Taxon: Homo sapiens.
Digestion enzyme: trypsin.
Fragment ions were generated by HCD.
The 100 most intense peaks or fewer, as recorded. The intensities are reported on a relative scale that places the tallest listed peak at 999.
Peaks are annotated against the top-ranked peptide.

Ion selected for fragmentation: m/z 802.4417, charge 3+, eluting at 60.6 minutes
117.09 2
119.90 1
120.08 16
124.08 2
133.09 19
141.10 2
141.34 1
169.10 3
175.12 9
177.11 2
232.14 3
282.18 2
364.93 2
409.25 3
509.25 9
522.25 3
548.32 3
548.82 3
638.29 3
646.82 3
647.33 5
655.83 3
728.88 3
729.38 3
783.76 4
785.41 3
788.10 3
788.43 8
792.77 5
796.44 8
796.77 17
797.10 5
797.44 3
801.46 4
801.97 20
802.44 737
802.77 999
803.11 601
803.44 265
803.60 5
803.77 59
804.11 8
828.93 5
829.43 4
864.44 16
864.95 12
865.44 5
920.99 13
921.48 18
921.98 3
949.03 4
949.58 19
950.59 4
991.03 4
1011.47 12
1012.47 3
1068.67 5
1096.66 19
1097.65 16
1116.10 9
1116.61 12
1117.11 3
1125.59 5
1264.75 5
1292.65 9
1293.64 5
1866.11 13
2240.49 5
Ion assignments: 175.12 is y1 +R; 232.14 is y2 +G; 509.25 is y4 +NY; 638.29 is y5 +E; 728.88 is y12 2+; 785.41 is y13 2+ +L; 828.93 is y14 2+ +S; 864.44 is y15 2+ +A; 920.99 is y16 2+ +L; 409.25 is b4; 949.58 is b9; 1096.66 is b10 +F; 548.82 is b10 2+; 1264.75 is b12 +PA; 949.03 is b17 2+; 1116.10 is b20 2+ +NYG; 1011.47 is y8-NH3; 1292.65 is y11-NH3; 646.82 is y11-NH3 2+; 548.32 is b5-NH3; 796.44 is precursor-H2O 3+; 796.77 is precursor-NH3 3+; 802.44 is precursor 3+; 141.10 is internal PA-CO; 169.10 is internal PA; 282.18 is internal PAL; 120.08 is imm F; 729.38 is y12 2+ isotope; 802.77 is precursor 3+ isotope; 803.11 is precursor 3+ 2nd isotope; 803.44 is precursor 3+ 3rd isotope; 829.43 is y14 2+ isotope; 950.59 is b9 isotope; 1012.47 is y8-NH3 isotope
Peptide matches:
1. [Gln->pyro-Glu]-QLALRLASLFPALFSRENYGR (confidence 0.99)
Modified residues: cyclisation to pyroglutamate on the N-terminus
Formula: C111H173N31O29
Monoisotopic mass: 2404.3015 Da
Precursor mass error: +0.7 ppm
Intensity explained: 91%
Bonds covered: 12 of 20
Residues the ladder does not order: Q1-L4, P11-A12, L13-R16, N18-Y19